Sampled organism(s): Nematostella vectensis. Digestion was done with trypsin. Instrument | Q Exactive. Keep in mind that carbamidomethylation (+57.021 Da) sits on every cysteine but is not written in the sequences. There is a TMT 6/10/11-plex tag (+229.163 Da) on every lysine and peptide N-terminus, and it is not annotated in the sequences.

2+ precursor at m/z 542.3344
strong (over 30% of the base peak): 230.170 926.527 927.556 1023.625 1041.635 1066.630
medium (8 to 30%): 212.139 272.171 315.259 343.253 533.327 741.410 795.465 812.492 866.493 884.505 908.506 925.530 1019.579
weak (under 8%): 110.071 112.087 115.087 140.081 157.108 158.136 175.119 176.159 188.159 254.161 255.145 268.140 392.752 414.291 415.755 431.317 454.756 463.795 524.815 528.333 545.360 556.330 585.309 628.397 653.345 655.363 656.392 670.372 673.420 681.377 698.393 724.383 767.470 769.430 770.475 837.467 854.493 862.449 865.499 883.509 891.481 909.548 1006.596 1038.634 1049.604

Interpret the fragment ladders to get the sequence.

For the precursor at m/z 542.3344 in charge state 2+, the neutral mass is 1082.654 Da.

y ions in order from the C-terminus, measured from water plus a proton (19.018):
y1 175.119: +156.101 = R
y2 272.171: +97.052 = P
y4 556.330: +284.159 = a gap (could be Q + R, in either order)
y5 670.372: +114.042 = N
y6 741.410: +71.038 = A
Last y -> MH+ (whole peptide): 342.25 = L/I with the terminal +229.16

b series, read from the N-terminus, starting from a proton (1.007):
b1 343.253: +342.246 = L/I with the terminal +229.16
b2 414.291: +71.038 = A
b3 528.333: +114.042 = N
b4 656.392: +128.059 = Q
b5 812.492: +156.100 = R
b6 909.548: +97.056 = P
Spacing between the final b ion and MH+ minus water: 156.10 = R

The assignment is IANQRPR, and calculation gives its mass as 1082.651 Da. The masses do not tell L from I, so that choice is not read from the ladders.

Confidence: 99%
Ions assigned: 230.170 = tag ion | 272.171 = y2 | 812.492 = b5 | 343.253 = b1 | 533.327 = parent-H2O++ | 315.259 = a1 | 741.410 = y6 | 795.465 = b5-NH3 | 414.291 = b2 | 724.383 = y6-NH3 | 528.333 = b3 | 112.087 = imm(R-NH3) | 255.145 = y2-NH3 | 175.119 = y1 | 656.392 = b4 | 157.108 = y1-H2O | 653.345 = y5-NH3 | 254.161 = y2-H2O | 628.397 = a4 | 670.372 = y5 | 909.548 = b6 | 556.330 = y4